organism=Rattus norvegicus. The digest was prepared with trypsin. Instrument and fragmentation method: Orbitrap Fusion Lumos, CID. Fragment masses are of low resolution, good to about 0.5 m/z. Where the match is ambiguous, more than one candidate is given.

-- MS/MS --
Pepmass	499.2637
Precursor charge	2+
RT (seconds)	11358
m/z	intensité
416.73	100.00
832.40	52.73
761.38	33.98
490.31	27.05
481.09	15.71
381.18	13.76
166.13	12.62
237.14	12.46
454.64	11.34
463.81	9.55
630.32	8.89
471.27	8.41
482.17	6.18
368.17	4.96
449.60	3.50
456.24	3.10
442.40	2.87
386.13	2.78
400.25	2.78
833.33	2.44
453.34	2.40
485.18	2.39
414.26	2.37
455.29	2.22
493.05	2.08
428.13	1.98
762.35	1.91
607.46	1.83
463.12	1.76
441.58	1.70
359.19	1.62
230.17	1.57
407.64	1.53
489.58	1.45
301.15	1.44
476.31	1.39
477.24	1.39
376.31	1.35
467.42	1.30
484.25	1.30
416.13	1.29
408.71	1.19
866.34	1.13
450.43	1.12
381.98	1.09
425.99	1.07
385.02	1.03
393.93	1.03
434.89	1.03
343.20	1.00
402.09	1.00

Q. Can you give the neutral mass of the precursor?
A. The value is 996.513 Da, the product of (m/z − 1.00728) and 2.

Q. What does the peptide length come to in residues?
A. It contains 7 residues.

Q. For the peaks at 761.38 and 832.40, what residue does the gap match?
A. With a residue mass of 71.04, alanine (A) matches the gap of 71.02.

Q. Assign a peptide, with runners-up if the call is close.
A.
1. (tmt)-ETGLMAF 98%

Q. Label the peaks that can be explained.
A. y1 166.13, y2 237.14, y3 368.17, y4 481.09, y4 M+1 482.17, precursor-H2O(2+) 490.31, b4 630.32, b5 761.38, b5 M+1 762.35, b6 832.40, b6 M+1 833.33

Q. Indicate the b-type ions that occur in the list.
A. b4, b5 and b6.

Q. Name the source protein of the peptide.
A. Alpha-1-inhibitor 3 (A1i3, P14046), residues 661 to 667; number of other genes with the same peptide: 1.

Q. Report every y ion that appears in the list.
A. y1, y2, y3 and y4.